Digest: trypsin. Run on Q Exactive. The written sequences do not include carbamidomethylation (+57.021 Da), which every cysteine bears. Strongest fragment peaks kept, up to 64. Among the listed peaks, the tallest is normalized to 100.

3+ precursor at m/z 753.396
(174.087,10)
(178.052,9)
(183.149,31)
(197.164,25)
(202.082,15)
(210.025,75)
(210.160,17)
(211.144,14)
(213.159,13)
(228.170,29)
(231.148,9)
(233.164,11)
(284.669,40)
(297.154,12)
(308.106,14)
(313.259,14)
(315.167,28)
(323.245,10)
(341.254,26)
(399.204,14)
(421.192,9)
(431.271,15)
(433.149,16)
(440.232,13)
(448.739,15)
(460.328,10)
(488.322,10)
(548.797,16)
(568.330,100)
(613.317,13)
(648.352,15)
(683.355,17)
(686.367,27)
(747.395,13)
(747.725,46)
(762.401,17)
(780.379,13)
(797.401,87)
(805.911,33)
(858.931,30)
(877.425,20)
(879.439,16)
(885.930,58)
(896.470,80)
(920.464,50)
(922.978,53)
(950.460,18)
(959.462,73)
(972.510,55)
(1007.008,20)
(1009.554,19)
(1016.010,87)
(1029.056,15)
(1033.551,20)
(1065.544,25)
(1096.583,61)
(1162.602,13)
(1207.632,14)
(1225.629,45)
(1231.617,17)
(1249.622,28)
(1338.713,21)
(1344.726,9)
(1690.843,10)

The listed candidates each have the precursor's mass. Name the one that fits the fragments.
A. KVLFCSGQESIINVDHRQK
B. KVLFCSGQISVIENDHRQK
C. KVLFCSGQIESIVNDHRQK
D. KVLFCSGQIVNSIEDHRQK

KVLFCSGQIESIVNDHRQK, labeled C. Per candidate, the matched b and y ions number 21 for A, 22 for B, 29 for C and 20 for D.

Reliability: 0.99
Annotated peaks: 210.160 = b2-H2O, 211.144 = b2-NH3, 213.159 = internal VL, 228.170 = b2, 284.669 = y4²⁺, 308.106 = internal FC, 313.259 = a3, 323.245 = b3-H2O, 341.254 = b3, 399.204 = y6²⁺, 421.192 = internal LFC, 431.271 = y3, 433.149 = internal CSGQ, 448.739 = y7²⁺, 460.328 = a4, 488.322 = b4, 548.797 = y9²⁺, 568.330 = y4, 613.317 = y10²⁺, 648.352 = b5, 683.355 = y5, 747.395 = parent-H2O³⁺, 747.725 = parent-NH3³⁺, 762.401 = y13²⁺, 780.379 = y6-NH3, 797.401 = y6, 805.911 = y14²⁺, 877.425 = y15-NH3²⁺, 879.439 = y7-NH3, 885.930 = y15²⁺, 896.470 = y7, 920.464 = b8, 950.460 = y16-H2O²⁺, 959.462 = y16²⁺, 1007.008 = y17-H2O²⁺, 1009.554 = y8, 1016.010 = y17²⁺, 1033.551 = b9, 1065.544 = y18²⁺, 1096.583 = y9, 1162.602 = b10, 1225.629 = y10, 1231.617 = b11-H2O, 1249.622 = b11, 1338.713 = y11, 1690.843 = b15